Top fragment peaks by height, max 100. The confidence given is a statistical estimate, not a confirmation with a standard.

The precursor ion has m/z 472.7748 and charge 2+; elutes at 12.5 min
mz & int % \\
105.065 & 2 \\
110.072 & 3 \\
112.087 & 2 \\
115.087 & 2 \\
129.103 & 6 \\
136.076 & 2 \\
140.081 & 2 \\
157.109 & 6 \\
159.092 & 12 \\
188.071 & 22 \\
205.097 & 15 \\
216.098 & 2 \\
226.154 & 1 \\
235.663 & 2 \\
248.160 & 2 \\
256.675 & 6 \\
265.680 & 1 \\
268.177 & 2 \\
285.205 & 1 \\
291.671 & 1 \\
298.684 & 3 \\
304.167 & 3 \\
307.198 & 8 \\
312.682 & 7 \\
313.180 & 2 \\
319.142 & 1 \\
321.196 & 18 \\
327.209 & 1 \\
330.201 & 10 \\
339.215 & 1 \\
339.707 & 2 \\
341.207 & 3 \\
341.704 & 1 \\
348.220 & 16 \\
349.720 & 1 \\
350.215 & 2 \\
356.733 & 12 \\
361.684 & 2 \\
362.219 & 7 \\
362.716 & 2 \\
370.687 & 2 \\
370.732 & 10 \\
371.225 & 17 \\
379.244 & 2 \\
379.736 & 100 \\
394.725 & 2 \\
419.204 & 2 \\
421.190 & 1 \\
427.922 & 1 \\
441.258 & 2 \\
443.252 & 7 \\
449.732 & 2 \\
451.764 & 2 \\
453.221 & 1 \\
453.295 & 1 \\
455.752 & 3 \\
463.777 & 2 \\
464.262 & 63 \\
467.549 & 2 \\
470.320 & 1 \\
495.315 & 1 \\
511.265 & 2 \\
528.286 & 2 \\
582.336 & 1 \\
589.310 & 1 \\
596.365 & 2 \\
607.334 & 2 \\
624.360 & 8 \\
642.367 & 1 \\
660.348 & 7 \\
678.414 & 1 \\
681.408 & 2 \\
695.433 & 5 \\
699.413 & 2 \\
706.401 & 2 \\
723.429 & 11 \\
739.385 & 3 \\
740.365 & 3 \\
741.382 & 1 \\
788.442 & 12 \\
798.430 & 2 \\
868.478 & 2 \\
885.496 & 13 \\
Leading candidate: RKAREVW (confidence 99%)
Molecular formula: C42H69N15O10
Calculated monoisotopic mass: 943.5352 Da
Error: -0.1 ppm
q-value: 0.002
Observed mass: 943.535 Da
Termini: one end was not made by the enzyme
Residues whose order the peaks leave open: none
Marked peaks: 112.087 is imm(R-NH3), 159.092 is imm(W), 205.097 is y1, 248.160 is b4-NH3++, 256.675 is b4++, 268.177 is b2-NH3, 285.205 is b2, 304.167 is y2, 312.682 is b5-NH3++, 321.196 is b5++, 339.215 is b3-NH3, 362.219 is b6-NH3++, 370.732 is b6++, 394.725 is y6++, 464.262 is parent-NH3++, 495.315 is b4-NH3, 589.310 is y4, 624.360 is b5-NH3, 660.348 is y5, 723.429 is b6-NH3, 788.442 is y6

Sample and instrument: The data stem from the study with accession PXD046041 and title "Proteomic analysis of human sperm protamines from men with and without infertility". The origin of the sample is Homo sapiens. Recorded for this sample: material: sperm; extract: acid-extracted protamines, gel bands of protamine 1 and 2. The digesting enzyme was chymotrypsin. Data acquired on Orbitrap Fusion Lumos.